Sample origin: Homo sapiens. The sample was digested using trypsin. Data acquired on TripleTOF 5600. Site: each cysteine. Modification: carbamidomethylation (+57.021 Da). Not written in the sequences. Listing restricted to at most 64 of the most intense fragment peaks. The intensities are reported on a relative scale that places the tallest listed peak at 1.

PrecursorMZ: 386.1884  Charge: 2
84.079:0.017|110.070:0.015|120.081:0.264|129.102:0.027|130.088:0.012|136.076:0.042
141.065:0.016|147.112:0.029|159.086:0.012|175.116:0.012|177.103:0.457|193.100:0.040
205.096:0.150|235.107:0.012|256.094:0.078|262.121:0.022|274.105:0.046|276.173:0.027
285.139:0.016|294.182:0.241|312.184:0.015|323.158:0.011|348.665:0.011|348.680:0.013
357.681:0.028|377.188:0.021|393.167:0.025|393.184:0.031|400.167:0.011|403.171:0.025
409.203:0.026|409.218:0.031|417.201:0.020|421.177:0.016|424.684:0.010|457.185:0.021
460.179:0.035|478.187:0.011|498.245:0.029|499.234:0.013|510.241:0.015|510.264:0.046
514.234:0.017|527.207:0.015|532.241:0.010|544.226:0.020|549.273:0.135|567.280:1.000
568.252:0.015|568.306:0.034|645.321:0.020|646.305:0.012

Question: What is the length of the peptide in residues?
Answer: It contains 7 residues.

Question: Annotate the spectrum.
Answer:
567.280 y5
177.103 a2
120.081 immonium F
294.182 y2
205.096 b2
549.273 y5-H2O
256.094 int(GTD-H2O)
510.264 y4
274.105 int(GTD)
460.179 b5-H2O
147.112 y1
357.681 y6^2+
129.102 y1-H2O
276.173 y2-H2O
409.203 y3
262.121 b3
377.188 prec-H2O^2+
130.088 y1-NH3
478.187 b5
348.665 y6-H2O^2+

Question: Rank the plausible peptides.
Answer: GFGTDFK (confidence 99%)

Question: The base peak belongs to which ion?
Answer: At m/z 567.280 the ion is y5, which denotes the last 5 residues (GTDFK), charge 1+.

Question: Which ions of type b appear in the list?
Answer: b2, b3 and b5.

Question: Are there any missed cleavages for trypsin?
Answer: Missed sites: 0.

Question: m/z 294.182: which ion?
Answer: m/z 294.182 represents y2, namely the last 2 residues (FK), charge 1+.